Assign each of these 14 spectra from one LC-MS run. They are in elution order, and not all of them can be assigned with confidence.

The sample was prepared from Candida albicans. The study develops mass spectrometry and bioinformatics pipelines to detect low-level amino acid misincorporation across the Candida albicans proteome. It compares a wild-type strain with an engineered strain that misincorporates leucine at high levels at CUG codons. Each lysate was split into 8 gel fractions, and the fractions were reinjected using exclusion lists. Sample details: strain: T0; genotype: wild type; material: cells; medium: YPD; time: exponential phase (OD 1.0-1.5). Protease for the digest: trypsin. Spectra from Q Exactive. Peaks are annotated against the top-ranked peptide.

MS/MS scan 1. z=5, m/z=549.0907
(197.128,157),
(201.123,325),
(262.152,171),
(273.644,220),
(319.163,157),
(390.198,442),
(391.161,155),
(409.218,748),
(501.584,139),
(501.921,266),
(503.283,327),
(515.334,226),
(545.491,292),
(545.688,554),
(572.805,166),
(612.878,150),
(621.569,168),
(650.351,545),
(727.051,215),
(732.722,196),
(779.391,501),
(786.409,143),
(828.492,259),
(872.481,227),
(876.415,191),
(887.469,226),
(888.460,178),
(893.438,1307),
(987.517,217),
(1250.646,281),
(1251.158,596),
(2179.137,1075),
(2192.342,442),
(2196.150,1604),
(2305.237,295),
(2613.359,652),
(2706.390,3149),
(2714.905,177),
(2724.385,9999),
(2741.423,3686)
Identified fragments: 262.152 -> y2+ +SR, 409.218 -> y3+ +F, 273.644 -> y4++ +H, 501.584 -> y12+++, 1250.646 -> y20++, 2613.359 -> y21+ +L, 2196.150 -> b18+, 732.722 -> b18+++, 2179.137 -> b18-NH3+, 545.491 -> precursor-H2O^5, 545.688 -> precursor-NH3^5, 2741.423 -> precursor+, 1251.158 -> y20++ isotope
Leading candidate: QLFVRPLRNDVTREEVQDHFSR
How sure: 90%
Protein: mRNA-binding protein (NPL3, A0A1D8PFV4)
Taxon: Candida albicans
Measured neutral mass: 2740.417 Da
Residues whose order the peaks leave open: F3-D10, V11-D18, S21-R22

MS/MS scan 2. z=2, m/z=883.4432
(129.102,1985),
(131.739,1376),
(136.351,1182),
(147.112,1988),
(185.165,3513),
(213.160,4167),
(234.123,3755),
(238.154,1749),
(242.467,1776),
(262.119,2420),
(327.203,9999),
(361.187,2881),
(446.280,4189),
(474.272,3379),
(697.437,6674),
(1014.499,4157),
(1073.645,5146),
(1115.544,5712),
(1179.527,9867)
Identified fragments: 147.112 -> y1+ +K, 1179.527 -> y10+, 213.160 -> b2+ +IV, 327.203 -> b3+ +N, 474.272 -> b4+ +F, 129.102 -> y1-H2O+, 185.165 -> a2+, 446.280 -> a4+, 234.123 -> int. NF-CO, 262.119 -> int. NF, 361.187 -> int. VNF
Leading candidate: IVNFINEQENATM(+15.99)VK
How sure: 90%
Protein: F-actin-capping protein subunit alpha (CAP01, Q5A893)
Taxon: Candida albicans
Measured neutral mass: 1764.872 Da
Residues whose order the peaks leave open: I1-V2, N6-V14

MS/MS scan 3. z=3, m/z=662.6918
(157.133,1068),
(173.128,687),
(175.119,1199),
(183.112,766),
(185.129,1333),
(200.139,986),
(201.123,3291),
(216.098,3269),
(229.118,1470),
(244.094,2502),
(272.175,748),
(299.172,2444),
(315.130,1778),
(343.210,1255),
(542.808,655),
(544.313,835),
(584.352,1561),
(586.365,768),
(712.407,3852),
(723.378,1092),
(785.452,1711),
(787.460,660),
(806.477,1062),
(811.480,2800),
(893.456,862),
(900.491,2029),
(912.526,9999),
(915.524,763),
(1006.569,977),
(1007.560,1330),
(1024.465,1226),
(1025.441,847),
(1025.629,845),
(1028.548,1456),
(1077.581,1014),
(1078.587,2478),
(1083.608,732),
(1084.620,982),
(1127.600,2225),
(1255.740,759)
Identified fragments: 175.119 -> y1+ +R, 544.313 -> y4+ +QQL, 785.452 -> y6+ +QI, 900.491 -> y7+ +D, 1028.548 -> y8+ +Q, 201.123 -> b2+ +LS, 183.112 -> b2-H2O+, 173.128 -> a2+
Leading candidate: LSSESVQKVQDQIQQLR
How sure: 90%
Protein: Heat shock protein SSC1, mitochondrial (SSC1, P83784)
Taxon: Candida albicans
Measured neutral mass: 1985.054 Da
Residues whose order the peaks leave open: L1-S2, S3-V9, Q12-I13, Q14-L16
Apparently also in the isolation window: ALNITVQLQPAR (2+, m/z 662.39): 185.129 -> b2+, 299.172 -> b3+, 343.210 -> y3+, 584.352 -> y5+, 712.407 -> y6+, 811.480 -> y7+, 912.526 -> y8+

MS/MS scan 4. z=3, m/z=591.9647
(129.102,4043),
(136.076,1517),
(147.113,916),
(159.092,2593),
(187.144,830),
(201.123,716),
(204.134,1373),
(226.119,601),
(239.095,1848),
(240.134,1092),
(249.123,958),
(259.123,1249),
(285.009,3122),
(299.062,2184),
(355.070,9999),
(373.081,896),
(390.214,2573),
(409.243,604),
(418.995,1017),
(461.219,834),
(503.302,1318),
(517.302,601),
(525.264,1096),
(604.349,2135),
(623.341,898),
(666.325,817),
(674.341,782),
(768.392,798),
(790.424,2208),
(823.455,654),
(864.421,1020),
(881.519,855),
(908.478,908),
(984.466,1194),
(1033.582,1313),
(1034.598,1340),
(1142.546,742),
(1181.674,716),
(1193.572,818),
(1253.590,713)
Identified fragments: 147.113 -> y1+ +K, 204.134 -> y2+ +G, 390.214 -> y3+ +W, 503.302 -> y4+ +I, 604.349 -> y5+ +T, 790.424 -> y6+ +W, 240.134 -> b2+ +(-17.03)-QK, 525.264 -> b5+ +GLD, 768.392 -> b7+ +KD, 984.466 -> b9+ +SE, 129.102 -> y1-H2O+, 1253.590 -> b11-H2O+, 159.092 -> W immonium
Leading candidate: (-17.03)-QKGLDKDSEWTIWGK
How sure: 99%
Protein: Sedoheptulose-bisphosphatase (CAALFM_C207420WA, A0A1D8PHW0)
Taxon: Candida albicans
Measured neutral mass: 1772.872 Da
Residues whose order the peaks leave open: Q1-K2, G3-D5, K6-D7, S8-E9

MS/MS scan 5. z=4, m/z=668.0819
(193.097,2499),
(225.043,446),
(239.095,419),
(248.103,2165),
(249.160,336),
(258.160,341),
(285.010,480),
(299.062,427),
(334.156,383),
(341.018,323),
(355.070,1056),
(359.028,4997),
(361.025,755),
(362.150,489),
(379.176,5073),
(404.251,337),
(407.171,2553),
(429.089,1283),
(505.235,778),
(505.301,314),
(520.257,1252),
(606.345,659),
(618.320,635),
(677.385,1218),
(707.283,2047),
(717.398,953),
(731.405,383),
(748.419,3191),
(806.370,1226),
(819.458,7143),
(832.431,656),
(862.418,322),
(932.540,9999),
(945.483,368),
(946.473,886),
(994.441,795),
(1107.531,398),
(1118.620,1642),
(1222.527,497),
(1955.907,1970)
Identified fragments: 707.283 -> y6+, 994.441 -> y9+ +STV, 1107.531 -> y10+ +I, 1222.527 -> y11+ +D, 806.370 -> y15++, 505.235 -> b4+, 618.320 -> b5+ +L, 717.398 -> b6+ +V, 945.483 -> b8+ +NN
Leading candidate: FNKDLVNNIGGFKDISTVSDDENK
How sure: 90%
Protein: Defective in cullin neddylation protein 1 (DCN1, Q5ADL9)
Taxon: Candida albicans
Measured neutral mass: 2668.298 Da
Residues whose order the peaks leave open: F1-D4, G10-K13, S16-V18, S19-K24

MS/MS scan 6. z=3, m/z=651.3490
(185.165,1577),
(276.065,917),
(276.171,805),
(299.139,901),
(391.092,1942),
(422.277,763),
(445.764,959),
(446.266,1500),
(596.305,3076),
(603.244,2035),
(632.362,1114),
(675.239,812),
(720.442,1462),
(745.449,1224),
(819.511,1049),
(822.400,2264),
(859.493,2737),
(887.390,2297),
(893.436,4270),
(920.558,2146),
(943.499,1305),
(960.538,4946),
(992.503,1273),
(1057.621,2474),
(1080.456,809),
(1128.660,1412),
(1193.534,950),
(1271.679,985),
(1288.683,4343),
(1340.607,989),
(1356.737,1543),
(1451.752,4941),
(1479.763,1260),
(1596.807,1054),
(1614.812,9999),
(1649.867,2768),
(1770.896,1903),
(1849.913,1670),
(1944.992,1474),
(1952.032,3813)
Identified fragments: 632.362 -> y5+, 745.449 -> y6+ +L, 859.493 -> y7+ +N, 960.538 -> y8+ +T, 1356.737 -> y12+, 596.305 -> b5+, 822.400 -> b7+ +PE, 893.436 -> b8+ +A, 992.503 -> b9+ +V, 1952.032 -> precursor+
Leading candidate: (-17.03)-QNKELPEAVTNLEDKLK
How sure: 90%
Protein: Mitochondrial 54S ribosomal protein YmL8 (MRPL8, Q59RQ4)
Taxon: Candida albicans
Measured neutral mass: 1951.025 Da
Residues whose order the peaks leave open: Q1-L5, P6-E7, E13-K17
Apparently also in the isolation window: IVDC(+57.02)DLNGVYYC(+57.02)AHTVGQIFKK (4+, m/z 650.82): 422.277 -> y3+, 603.244 -> b5+, 720.442 -> y6+, 819.511 -> y7+, 887.390 -> b8+, 920.558 -> y8+, 1057.621 -> y9+, 1128.660 -> y10+, 1288.683 -> y11+, 1451.752 -> y12+, 1614.812 -> y13+, 1770.896 -> y15+

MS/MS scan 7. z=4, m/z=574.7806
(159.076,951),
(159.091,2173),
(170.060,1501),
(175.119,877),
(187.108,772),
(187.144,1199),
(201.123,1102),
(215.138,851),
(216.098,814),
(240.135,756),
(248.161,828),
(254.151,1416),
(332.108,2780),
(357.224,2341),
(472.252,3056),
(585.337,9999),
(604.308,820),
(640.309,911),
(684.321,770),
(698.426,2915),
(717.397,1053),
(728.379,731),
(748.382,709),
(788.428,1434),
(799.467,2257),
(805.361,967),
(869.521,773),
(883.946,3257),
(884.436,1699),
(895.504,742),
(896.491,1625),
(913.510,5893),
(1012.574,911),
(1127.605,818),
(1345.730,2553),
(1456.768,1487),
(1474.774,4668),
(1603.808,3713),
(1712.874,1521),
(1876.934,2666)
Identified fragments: 248.161 -> y2+ +TK, 748.382 -> y6+, 1345.730 -> y11+, 1474.774 -> y12+ +E, 1603.808 -> y13+ +E, 883.946 -> y14++ +Y, 1456.768 -> y12-H2O+, 1876.934 -> y15-H2O+, 159.091 -> W immonium
Leading candidate: WNTQYEEAERKIEEELTK
How sure: 90%
Protein: WKF domain-containing protein (CAALFM_C307600WA, Q5ADW1)
Taxon: Candida albicans
Measured neutral mass: 2295.093 Da
Residues whose order the peaks leave open: W1-Q4, A8-I12, E13-L16, T17-K18

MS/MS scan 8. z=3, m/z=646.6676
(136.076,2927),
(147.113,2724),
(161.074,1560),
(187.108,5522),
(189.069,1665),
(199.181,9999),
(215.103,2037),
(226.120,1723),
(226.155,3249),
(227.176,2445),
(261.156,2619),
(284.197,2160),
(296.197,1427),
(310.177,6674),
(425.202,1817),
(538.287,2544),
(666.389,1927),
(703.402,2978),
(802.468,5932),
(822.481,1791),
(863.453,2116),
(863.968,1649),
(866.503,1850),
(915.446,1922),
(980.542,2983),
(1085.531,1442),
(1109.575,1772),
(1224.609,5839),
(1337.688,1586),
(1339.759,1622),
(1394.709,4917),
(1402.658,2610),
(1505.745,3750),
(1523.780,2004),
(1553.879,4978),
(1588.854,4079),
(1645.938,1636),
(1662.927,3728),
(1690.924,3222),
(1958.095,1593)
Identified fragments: 147.113 -> y1+ +K, 310.177 -> y2+ +Y, 425.202 -> y3+ +D, 538.287 -> y4+ +L, 666.389 -> y5+ +K, 866.503 -> y7+ +SL, 980.542 -> y8+ +N, 1109.575 -> y9+ +E, 1224.609 -> y10+ +D, 1337.688 -> y11+ +L, 1394.709 -> y12+ +G, 1523.780 -> y13+ +E, 227.176 -> b2+ +LI, 284.197 -> b3+ +G, 1505.745 -> y13-H2O+, 199.181 -> a2+, 161.074 -> int. GM-CO, 189.069 -> int. GM, 136.076 -> Y immonium
Leading candidate: LIGMEGLDENSLKLDYK
How sure: 99%
Protein: Uncharacterized protein (CAALFM_C208200WA, A0A1D8PI34)
Taxon: Candida albicans
Measured neutral mass: 1936.981 Da
Residues whose order the peaks leave open: S11-L12

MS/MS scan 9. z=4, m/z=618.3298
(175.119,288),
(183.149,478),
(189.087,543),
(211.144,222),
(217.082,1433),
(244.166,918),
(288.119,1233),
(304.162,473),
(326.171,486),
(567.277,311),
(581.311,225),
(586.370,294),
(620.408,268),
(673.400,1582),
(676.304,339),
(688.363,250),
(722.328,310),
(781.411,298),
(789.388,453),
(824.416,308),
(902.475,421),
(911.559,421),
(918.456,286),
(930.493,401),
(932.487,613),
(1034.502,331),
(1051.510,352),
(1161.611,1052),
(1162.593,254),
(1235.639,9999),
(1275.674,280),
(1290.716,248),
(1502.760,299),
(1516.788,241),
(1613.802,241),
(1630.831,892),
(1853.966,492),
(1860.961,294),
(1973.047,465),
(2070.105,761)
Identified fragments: 244.166 -> y2+ +PK, 1161.611 -> y10+, 581.311 -> y10++, 930.493 -> y16++, 1973.047 -> y17+ +L, 2070.105 -> y18+ +P, 217.082 -> b2+ +SE, 288.119 -> b3+ +A, 1162.593 -> b21++, 189.087 -> a2+, 326.171 -> int. PLD, 722.328 -> int. PMDHLQ
Leading candidate: SEALPLDLDNIKPMDHLQPVPK
How sure: 90%
Protein: Respiratory growth induced protein 1 (RGI1, Q59KG2)
Taxon: Candida albicans
Measured neutral mass: 2469.290 Da
Residues whose order the peaks leave open: S1-E2, D7-K12, P13-V20
Apparently also in the isolation window: NRFEEIIKETSNFVK (3+, m/z 618.66): 676.304 -> b5+, 789.388 -> b6+, 824.416 -> y7+, 902.475 -> b7+

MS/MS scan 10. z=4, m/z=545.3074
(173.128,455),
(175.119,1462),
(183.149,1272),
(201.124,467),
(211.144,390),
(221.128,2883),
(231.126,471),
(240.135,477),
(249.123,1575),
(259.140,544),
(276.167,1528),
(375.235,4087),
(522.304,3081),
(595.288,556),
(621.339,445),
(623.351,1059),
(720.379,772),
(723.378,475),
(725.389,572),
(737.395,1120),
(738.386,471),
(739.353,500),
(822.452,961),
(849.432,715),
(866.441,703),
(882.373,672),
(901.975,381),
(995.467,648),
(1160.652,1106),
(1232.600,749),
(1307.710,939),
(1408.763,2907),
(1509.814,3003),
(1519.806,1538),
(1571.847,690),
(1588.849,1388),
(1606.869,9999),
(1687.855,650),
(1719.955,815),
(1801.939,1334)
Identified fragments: 175.119 -> y1+ +R, 1160.652 -> y9+, 1307.710 -> y10+ +F, 1408.763 -> y11+ +T, 1509.814 -> y12+ +T, 1606.869 -> y13+ +P, 1719.955 -> y14+ +L, 249.123 -> b2+ +TF, 1588.849 -> y13-H2O+, 221.128 -> a2+, 183.149 -> int. IP-CO, 211.144 -> int. IP
Leading candidate: TFIPLPTTFFNTEKPIRR
How sure: 90%
Protein: Large ribosomal subunit protein uL4m (YML6, A0A1D8PQQ9)
Taxon: Candida albicans
Measured neutral mass: 2177.200 Da
Residues whose order the peaks leave open: T1-F2, I3-P4, F10-R17

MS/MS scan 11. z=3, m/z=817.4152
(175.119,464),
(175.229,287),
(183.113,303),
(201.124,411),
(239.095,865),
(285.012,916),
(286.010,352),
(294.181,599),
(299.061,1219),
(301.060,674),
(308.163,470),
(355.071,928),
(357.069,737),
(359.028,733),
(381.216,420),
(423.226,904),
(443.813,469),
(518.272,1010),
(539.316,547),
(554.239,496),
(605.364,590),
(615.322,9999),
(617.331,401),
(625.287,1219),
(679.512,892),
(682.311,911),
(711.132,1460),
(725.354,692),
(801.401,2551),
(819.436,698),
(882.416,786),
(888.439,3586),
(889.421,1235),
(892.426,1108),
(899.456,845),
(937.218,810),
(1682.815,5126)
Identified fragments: 175.119 -> y1+ +R, 518.272 -> y5+, 615.322 -> y6+ +P, 308.163 -> y6++, 801.401 -> y7+ +W, 888.439 -> y8+ +S, 1682.815 -> y16+, 183.113 -> int. LS-H2O, 201.124 -> int. LS, 423.226 -> int. PPID, 539.316 -> int. PLTLN, 625.287 -> int. PPIDSD
Leading candidate: AASPLTLNPPIDSDGLSWPSQGAR
How sure: 90%
Protein: GTP cyclohydrolase 1 (CAALFM_C504720CA, A0A1D8PP19)
Taxon: Candida albicans
Measured neutral mass: 2449.224 Da
Residues whose order the peaks leave open: A1-N8, P9-L16, S20-A23

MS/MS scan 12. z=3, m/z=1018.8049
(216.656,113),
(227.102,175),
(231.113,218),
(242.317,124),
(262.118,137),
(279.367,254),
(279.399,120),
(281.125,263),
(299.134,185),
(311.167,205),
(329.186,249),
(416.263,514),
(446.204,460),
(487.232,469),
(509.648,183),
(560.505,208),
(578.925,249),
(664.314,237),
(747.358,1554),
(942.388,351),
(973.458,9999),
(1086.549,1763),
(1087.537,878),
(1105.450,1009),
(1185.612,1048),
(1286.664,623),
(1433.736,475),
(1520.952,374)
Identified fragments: 416.263 -> y3+ +QLR, 747.358 -> y6+ +SED, 973.458 -> y8+ +PE, 487.232 -> y8++, 1086.549 -> y9+ +I, 1185.612 -> y10+ +V, 1286.664 -> y11+ +T, 1433.736 -> y12+ +F, 329.186 -> b3+ +LSQ, 942.388 -> b8+, 1105.450 -> b9+ +Y, 311.167 -> b3-H2O+, 227.102 -> int. PE, 262.118 -> int. NF, 281.125 -> int. PSN-H2O, 299.134 -> int. PSN, 446.204 -> int. PSNF, 664.314 -> int. PSNFAF
Leading candidate: LSQYGDDYYPSNFAFTVIPESEDQLR
How sure: 90%
Protein: F-actin-capping protein subunit alpha (CAP01, Q5A893)
Taxon: Candida albicans
Measured neutral mass: 3053.393 Da
Residues whose order the peaks leave open: L1-Q3, Y4-Y8, P10-A14, P19-E20, S21-D23, Q24-R26

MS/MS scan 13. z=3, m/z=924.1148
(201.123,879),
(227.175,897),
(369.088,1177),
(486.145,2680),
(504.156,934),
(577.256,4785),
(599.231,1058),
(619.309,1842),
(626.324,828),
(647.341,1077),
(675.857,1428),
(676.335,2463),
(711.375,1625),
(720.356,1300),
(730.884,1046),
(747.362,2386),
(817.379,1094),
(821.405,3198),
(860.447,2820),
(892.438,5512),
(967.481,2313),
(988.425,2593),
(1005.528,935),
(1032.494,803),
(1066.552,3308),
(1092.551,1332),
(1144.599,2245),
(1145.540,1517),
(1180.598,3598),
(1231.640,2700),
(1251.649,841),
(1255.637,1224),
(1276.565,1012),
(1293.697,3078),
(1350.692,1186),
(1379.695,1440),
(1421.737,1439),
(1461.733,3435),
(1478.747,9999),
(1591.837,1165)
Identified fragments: 619.309 -> y6+, 720.356 -> y7+ +T, 821.405 -> y8+ +T, 892.438 -> y9+ +A, 1005.528 -> y10+ +I, 1092.551 -> y11+ +S, 1145.540 -> y20++, 1255.637 -> b10+
Leading candidate: FGIYEFLKEQYMESIATTGGTEQK
How sure: 90%
Protein: Mitochondrial thiamine pyrophosphate carrier 1 (CAALFM_C603390WA, A0A1D8PQ62)
Taxon: Candida albicans
Measured neutral mass: 2769.323 Da
Residues whose order the peaks leave open: F1-Y4, E5-Q10, Y11-E13, G19-K24

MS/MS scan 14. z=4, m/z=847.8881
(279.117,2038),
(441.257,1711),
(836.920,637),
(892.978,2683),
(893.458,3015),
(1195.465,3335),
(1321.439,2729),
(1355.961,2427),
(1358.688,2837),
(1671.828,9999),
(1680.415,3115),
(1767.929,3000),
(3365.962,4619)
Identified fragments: 1358.688 -> y11+, 1671.828 -> y14+ +PTD, 892.978 -> y15++ +L, 1195.465 -> b10+, 279.117 -> int. FM
Leading candidate: KQYEDDETGEFMMLPTDMALKEESYFLK
How sure: 60%
Measured neutral mass: 3387.523 Da